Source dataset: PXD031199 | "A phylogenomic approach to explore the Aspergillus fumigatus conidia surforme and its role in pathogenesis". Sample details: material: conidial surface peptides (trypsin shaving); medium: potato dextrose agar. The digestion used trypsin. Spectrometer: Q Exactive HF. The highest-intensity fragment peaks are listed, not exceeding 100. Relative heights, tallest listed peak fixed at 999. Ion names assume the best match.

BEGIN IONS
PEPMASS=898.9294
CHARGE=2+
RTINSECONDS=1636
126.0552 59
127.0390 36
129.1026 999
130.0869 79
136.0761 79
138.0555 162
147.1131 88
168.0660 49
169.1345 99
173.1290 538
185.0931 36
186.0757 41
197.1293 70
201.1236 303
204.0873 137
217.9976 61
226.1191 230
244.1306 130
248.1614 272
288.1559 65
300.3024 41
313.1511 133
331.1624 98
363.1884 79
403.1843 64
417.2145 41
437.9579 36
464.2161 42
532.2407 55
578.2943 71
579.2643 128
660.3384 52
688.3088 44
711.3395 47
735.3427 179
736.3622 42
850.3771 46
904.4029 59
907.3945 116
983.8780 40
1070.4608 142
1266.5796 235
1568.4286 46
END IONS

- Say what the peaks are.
  m/z 147.1131: y1 +K
m/z 248.1614: y2 +T
m/z 363.1884: y3 +D
m/z 579.2643: y5 +TD
m/z 735.3427: y7 +GV
m/z 850.3771: y8 +D
m/z 907.3945: y9 +G
m/z 1070.4608: y10 +Y
m/z 1266.5796: y12 +PV
m/z 201.1236: b2 +TV
m/z 288.1559: b3 +S
m/z 403.1843: b4 +D
m/z 660.3384: b13++
m/z 129.1026: y1-H2O
m/z 130.0869: y1-NH3
m/z 173.1290: a2
m/z 169.1345: int(PV-CO)
m/z 197.1293: int(PV)
m/z 244.1306: int(DK)
m/z 313.1511: int(SDK-H2O)
m/z 331.1624: int(SDK)
m/z 417.2145: int(PVYG)
m/z 532.2407: int(PVYGD)
m/z 136.0761: Imm-Y

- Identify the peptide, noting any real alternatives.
  TVSDKPVYGDGVTDDTK (confidence 0.99)